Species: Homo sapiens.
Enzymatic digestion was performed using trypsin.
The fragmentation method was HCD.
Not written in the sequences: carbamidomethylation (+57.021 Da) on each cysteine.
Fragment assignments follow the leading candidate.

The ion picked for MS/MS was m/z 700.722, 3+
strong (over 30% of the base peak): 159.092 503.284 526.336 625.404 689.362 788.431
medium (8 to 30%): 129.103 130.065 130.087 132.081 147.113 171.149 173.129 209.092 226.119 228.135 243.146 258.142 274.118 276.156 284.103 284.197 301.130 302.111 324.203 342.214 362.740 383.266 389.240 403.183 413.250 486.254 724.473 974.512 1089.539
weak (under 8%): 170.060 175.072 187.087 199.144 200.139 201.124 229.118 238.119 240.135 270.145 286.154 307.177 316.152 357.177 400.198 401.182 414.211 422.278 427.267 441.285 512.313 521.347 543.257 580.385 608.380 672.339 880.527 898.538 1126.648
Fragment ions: 147.113 y1 +K, 276.156 y2 +E, 389.240 y3 +L, 503.284 y4 +N, 689.362 y5 +W, 788.431 y6 +V, 974.512 y7 +W, 1089.539 y8 +D, 243.146 b2 +NK, 342.214 b3 +V, 413.250 b4 +A, 526.336 b5 +I, 625.404 b6 +V, 724.473 b7 +V, 362.740 b7^2, 898.538 b9 +SS, 1126.648 b11 +LD, 129.103 y1-H2O, 130.087 y1-NH3, 486.254 y4-NH3, 672.339 y5-NH3, 226.119 b2-NH3, 324.203 b3-H2O, 608.380 b6-NH3, 880.527 b9-H2O, 171.149 internal VV-CO, 173.129 internal SL-CO, 175.072 internal SS, 199.144 internal VV, 200.139 internal NL-CO, 201.124 internal SL, 228.135 internal NL, 229.118 internal LD, 274.118 internal DW-CO, 284.197 internal VAI, 286.154 internal WV, 301.130 internal WN, 302.111 internal DW, 316.152 internal SLD, 357.177 internal NLE, 383.266 internal VAIV, 400.198 internal VWN, 401.182 internal DWV, 403.183 internal SSLD, 543.257 internal WNLE, 159.092 Imm-W
Call: NKVAIVVSSLDWVWNLEK [firm]
Chemical formula: C98H154N24O27
Share of listed intensity explained: 83%
Bonds covered: 15 of 17
Protein: Leucine-rich repeat transmembrane neuronal protein 1 (LRRTM1, Q86UE6)
Protein positions: 243-260
Organism: Homo sapiens
Residues whose order the peaks leave open: N1-K2